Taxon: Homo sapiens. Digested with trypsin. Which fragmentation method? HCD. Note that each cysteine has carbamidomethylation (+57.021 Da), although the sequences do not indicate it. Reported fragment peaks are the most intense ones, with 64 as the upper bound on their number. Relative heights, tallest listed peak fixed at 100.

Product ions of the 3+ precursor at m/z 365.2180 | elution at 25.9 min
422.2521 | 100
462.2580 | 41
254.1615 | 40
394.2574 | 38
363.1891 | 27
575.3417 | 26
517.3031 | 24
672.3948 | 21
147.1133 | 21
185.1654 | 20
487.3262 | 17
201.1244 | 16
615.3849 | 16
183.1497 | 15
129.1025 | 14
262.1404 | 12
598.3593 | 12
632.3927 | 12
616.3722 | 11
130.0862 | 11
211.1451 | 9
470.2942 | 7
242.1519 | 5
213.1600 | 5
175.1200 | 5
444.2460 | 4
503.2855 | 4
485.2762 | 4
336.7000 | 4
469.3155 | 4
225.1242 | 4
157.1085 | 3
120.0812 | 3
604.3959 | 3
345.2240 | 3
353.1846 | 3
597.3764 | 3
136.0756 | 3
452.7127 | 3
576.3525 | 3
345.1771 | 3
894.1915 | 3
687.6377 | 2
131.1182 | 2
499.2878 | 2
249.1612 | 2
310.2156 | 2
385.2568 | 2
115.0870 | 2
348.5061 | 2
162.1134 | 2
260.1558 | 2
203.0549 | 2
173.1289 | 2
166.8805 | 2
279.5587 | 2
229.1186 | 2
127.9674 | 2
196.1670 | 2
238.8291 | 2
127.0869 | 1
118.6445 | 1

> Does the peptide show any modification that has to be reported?
Nope.

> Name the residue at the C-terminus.
That is lysine (K).

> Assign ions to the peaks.
- 147.11: y1
- 262.14: y2
- 363.19: y3
- 462.26: y4
- 575.34: y5
- 672.39: y6
- 336.70: y6++
- 254.16: b2
- 422.25: b4
- 260.16: b5++
- 632.39: b6
- 129.10: y1-H2O
- 130.09: y1-NH3
- 345.18: y3-H2O
- 444.25: y4-H2O
- 394.26: a4
- 604.40: a6
- 173.13: int VT-CO
- 183.15: int PL-CO
- 185.17: int LV-CO
- 201.12: int VT
- 211.15: int PL
- 213.16: int LV
- 310.22: int PLV

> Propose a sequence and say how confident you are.
RPPAPLVTDK
Confidence in the match: confident, 99%

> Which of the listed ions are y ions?
y1, y2, y3, y4, y5 and y6.

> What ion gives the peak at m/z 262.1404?
The peak at m/z 262.1404 comes from y2, that is, the last 2 residues (DK), charge 1+.

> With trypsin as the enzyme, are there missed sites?
There are none.